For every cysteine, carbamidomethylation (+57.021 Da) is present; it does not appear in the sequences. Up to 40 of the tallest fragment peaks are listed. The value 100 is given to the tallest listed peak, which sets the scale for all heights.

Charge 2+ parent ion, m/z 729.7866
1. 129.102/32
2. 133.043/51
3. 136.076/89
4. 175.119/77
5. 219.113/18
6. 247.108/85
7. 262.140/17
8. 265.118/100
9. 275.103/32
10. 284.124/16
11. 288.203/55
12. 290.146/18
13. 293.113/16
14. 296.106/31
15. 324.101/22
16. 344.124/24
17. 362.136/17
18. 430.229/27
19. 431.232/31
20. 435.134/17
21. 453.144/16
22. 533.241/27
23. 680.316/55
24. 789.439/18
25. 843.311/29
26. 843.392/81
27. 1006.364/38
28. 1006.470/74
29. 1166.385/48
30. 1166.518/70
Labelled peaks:
175.119 y(1)+ +R
290.146 y(2)+ +D
293.113 b(2)+ +[Acetyl]-SY
453.144 b(3)+ +C
275.103 b(2)-H2O+
435.134 b(3)-H2O+
265.118 a(2)+
133.043 Imm-C(cam)
136.076 Imm-Y
Call: [Acetyl]-SYCYYFNEDR, 99%
Mods: acetylation on the N-terminus | Mass error: +2.0 ppm | Explained intensity: 34% | Bond coverage: 4 of 9

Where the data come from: Organism(s): Homo sapiens. Enzyme used for proteolysis: trypsin. Fragmentation = HCD.